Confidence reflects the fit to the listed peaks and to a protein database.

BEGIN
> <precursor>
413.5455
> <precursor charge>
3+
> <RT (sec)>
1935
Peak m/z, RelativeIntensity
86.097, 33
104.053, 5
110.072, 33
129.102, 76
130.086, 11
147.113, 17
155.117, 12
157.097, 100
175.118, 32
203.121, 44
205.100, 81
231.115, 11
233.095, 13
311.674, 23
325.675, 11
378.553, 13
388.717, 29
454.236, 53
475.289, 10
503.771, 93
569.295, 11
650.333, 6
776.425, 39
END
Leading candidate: TMVMSEKEKR (0.99)
Molecular formula: C50H91N15O17S2 | Precursor error: -1.0 ppm | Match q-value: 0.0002 | From protein: ATP-dependent zinc metalloprotease FtsH (ftsH, Q88DV1) | Taxon: Pseudomonas putida | Neutral mass: 1237.615 Da
Annotated peaks:
mz,ion
175.118,y(1)+ +R
776.425,y(6)+
388.717,y(6)++
454.236,y(7)++ +M
503.771,y(8)++ +V
569.295,y(9)++ +M
233.095,b(2)+ +TM
205.100,a(2)+
203.121,int(MV-CO)
231.115,int(MV)
104.053,imm(M)

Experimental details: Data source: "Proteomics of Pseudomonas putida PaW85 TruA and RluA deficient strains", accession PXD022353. The sample comes from Pseudomonas putida KT2440. The sample was digested using trypsin. The measurements were made on LTQ Orbitrap XL.